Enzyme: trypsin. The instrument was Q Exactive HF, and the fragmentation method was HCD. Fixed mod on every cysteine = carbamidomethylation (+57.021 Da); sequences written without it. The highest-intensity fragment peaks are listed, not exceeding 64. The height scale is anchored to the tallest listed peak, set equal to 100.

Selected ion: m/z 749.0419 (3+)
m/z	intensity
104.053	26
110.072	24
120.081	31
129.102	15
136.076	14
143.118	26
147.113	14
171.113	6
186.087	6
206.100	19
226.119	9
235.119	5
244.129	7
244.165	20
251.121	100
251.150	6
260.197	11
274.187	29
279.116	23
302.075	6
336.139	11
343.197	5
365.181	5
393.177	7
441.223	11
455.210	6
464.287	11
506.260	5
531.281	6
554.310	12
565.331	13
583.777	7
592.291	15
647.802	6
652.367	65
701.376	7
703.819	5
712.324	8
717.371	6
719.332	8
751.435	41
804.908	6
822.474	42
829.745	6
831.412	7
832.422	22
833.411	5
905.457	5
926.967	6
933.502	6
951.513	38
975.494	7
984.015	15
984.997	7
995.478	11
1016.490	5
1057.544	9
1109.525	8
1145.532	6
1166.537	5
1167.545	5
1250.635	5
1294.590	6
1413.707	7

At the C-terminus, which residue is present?
Lysine, written K.

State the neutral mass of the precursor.
Using (m/z − 1.00728) × 3, the mass is 2244.104 Da.

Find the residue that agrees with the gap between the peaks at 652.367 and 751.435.
The gap equals 99.068 and corresponds to valine (V), which has a residue mass of 99.068.

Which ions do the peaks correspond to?
  104.053 imm(M)
  110.072 imm(H)
  120.081 imm(F)
  129.102 y1-H2O
  136.076 imm(Y)
  143.118 AV-CO internal
  147.113 y1
  171.113 AV internal
  186.087 GQ internal
  251.121 a2
  251.150 HL internal
  260.197 y2
  279.116 b2
  336.139 b3
  393.177 STGF internal
  441.223 GFVH internal
  464.287 y4
  531.281 y10-H2O²⁺
  565.331 y5
  583.777 b10²⁺
  647.802 b11²⁺
  652.367 y6
  703.819 b12-NH3²⁺
  712.324 b12²⁺
  719.332 b6
  751.435 y7
  822.474 y8
  832.422 b7
  933.502 y9-H2O
  951.513 y9
  975.494 y18-NH3²⁺
  984.015 y18²⁺
  995.478 b8
  1057.544 y19²⁺
  1109.525 b9
  1166.537 b10
  1167.545 b10 iso1
  1250.635 y12
  1294.590 b11
  1413.707 y13

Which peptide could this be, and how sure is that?
MFGFVHLYNGQEAVSTGFIK, almost certain

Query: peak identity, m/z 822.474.
The m/z 822.474 peak is y8, meaning the last 8 residues (AVSTGFIK), charge 1+.

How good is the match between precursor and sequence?
Calculation gives m/z 749.0419, hence an error of 0.0 ppm.